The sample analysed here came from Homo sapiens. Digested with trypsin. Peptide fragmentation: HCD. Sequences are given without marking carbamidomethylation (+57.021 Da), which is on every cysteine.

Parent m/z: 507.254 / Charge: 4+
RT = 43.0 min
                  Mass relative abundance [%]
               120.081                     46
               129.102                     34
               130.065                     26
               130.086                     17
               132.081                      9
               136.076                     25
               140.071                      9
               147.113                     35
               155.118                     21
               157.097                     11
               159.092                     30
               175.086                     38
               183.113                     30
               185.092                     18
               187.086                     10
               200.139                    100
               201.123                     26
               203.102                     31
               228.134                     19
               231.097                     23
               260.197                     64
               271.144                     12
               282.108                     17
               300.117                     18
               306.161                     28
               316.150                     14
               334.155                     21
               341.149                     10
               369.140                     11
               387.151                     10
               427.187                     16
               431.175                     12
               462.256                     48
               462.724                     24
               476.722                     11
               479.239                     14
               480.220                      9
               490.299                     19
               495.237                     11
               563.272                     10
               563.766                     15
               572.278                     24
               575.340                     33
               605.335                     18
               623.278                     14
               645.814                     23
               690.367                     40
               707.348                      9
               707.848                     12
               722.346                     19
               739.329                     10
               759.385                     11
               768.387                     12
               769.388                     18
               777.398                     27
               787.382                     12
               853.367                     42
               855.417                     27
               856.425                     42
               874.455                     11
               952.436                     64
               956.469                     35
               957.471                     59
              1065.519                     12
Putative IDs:
#1 TEEIHENVISPSDLSDIK, secure
PTMs: none
Monoisotopic mass: 2024.9902 Da
Cleavages seen: 12 of 17
Source protein: Alpha-2-macroglobulin receptor-associated protein (LRPAP1, P30533)
Protein's organism: Homo sapiens
Peak identities: 147.11 (y1), 260.20 (y2), 462.26 (y4), 575.34 (y5), 690.37 (y6), 777.40 (y7), 874.46 (y8), 231.10 (b2), 739.33 (b6), 853.37 (b7), 427.19 (b7(2+)), 952.44 (b8), 476.72 (b8(2+)), 1065.52 (b9), 129.10 (y1-H2O), 130.09 (y1-NH3), 759.39 (y7-H2O), 768.39 (y14-H2O(2+)), 203.10 (a2), 282.11 (int(PSD-H2O)), 300.12 (int(PSD)), 316.15 (int(SDL)), 387.15 (int(SPSD)), 431.18 (int(DLSD)), 480.22 (int(HENV))